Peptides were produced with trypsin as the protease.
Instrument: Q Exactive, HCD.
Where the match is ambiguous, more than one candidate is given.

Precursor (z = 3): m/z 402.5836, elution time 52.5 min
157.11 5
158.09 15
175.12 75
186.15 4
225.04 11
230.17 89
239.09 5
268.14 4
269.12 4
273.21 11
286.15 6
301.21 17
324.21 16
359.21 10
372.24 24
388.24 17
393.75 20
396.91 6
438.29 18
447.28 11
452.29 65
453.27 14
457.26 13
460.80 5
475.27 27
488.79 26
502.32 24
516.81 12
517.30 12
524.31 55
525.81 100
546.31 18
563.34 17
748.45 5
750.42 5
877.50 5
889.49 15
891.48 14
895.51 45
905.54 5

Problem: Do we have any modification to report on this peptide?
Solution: Yep: a TMT 6/10/11-plex tag on the N-terminus and a TMT 6/10/11-plex tag on K5.

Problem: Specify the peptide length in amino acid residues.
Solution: 7 residues.

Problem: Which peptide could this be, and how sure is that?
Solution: [TMT6plex]-ASSAK[TMT6plex]QR [high]

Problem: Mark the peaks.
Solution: {"y1-H2O": 157.11, "y1-NH3": 158.09, "y1": 175.12, "intact tag": 230.17, "a1": 273.21, "y2-NH3": 286.15, "b1": 301.21, "b2": 388.24, "precursor-NH3 3+": 396.91, "a3": 447.28, "b5 2+": 452.29, "y6 2+": 453.27, "b3-H2O": 457.26, "b3": 475.27, "b4": 546.31, "y6": 905.54}

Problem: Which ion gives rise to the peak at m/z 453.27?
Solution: At m/z 453.27: y6 2+, corresponding to the last 6 residues (SSAKQR), charge 2+.

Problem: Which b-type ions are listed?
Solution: b1, b2, b3, b4 and b5.

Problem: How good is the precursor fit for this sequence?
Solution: Calc. m/z 402.5837, error -0.3 ppm.

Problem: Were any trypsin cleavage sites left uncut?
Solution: Missed after K5; count 1.